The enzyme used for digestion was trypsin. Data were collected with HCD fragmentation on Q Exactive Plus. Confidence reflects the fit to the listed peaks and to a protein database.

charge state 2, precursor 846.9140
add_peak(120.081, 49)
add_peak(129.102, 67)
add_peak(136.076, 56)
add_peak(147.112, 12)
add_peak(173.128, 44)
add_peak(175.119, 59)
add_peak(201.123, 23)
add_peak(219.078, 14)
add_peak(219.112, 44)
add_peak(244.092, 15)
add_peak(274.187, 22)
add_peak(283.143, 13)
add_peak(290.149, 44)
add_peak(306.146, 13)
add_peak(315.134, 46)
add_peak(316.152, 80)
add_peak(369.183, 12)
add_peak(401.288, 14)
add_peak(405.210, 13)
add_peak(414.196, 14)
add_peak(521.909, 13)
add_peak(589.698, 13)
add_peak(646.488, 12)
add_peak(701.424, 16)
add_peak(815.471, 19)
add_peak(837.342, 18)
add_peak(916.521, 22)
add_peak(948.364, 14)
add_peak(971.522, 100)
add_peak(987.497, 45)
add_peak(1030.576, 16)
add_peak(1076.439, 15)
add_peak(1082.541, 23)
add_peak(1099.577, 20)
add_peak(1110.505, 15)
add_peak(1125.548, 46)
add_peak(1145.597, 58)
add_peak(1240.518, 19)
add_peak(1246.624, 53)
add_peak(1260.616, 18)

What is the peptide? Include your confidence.
SLDMTDNTNSQLVVR, 0.99

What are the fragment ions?
173.128 -> a2, 175.119 -> y1, 201.123 -> b2, 274.187 -> y2, 316.152 -> b3, 701.424 -> y6, 815.471 -> y7, 916.521 -> y8, 1030.576 -> y9, 1145.597 -> y10, 1246.624 -> y11
Probably mixed in: FAAYFQQGDMESNGK [z=2] - 147.112 -> y1, 219.112 -> b2, 290.149 -> b3, 405.210 -> y4, 837.342 -> y8, 1240.518 -> y11